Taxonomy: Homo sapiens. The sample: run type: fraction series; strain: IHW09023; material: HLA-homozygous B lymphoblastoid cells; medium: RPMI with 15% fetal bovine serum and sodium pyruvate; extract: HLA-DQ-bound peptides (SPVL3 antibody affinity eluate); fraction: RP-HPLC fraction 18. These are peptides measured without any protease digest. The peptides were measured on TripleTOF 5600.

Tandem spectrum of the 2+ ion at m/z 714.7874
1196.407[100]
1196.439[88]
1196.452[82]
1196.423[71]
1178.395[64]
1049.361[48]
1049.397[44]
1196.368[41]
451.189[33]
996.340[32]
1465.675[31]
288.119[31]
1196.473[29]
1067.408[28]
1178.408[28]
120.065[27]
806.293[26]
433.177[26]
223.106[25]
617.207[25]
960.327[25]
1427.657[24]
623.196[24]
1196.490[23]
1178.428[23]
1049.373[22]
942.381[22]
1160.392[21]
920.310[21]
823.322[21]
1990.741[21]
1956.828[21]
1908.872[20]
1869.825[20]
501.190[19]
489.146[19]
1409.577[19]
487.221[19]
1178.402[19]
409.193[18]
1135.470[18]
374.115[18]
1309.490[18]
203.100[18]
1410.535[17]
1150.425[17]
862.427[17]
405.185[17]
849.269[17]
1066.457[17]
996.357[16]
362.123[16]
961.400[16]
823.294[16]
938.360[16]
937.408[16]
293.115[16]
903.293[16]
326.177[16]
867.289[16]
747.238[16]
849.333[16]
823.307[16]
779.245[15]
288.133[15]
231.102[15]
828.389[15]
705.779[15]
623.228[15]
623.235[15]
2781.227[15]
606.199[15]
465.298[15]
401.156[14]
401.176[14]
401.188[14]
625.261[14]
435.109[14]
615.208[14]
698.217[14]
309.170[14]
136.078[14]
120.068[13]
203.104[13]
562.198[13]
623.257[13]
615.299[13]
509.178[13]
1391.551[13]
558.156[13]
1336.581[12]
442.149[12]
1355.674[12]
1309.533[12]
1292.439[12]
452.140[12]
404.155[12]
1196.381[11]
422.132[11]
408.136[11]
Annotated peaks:
ion	m/z
y(1)	120.065
y(7)	849.333
b(3)	288.119
b(4)	451.189
b(7)	823.307
b(8)	938.360
b(9)	1067.408
b(10)	1196.423
b(11)	1309.490
y(8)-NH3	961.400
b(4)-H2O	433.177
b(5)-H2O	562.198
b(7)-NH3	806.293
b(8)-H2O	920.310
b(9)-H2O	1049.373
b(10)-H2O	1178.408
b(11)-NH3	1292.439
precursor-H2O++	705.779
internal EDE	374.115
immonium Y	136.078
Top candidate: AESYENEDEELT (prob. 0.99)
Mods: none
Precursor error: +1.8 ppm
Share of listed intensity explained: 21%
Bond coverage: 8 of 11
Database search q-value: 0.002
Protein's organism: Homo sapiens
Measured neutral mass: 1427.560 Da
Stretches of unproven order: A1-S3, N6-E7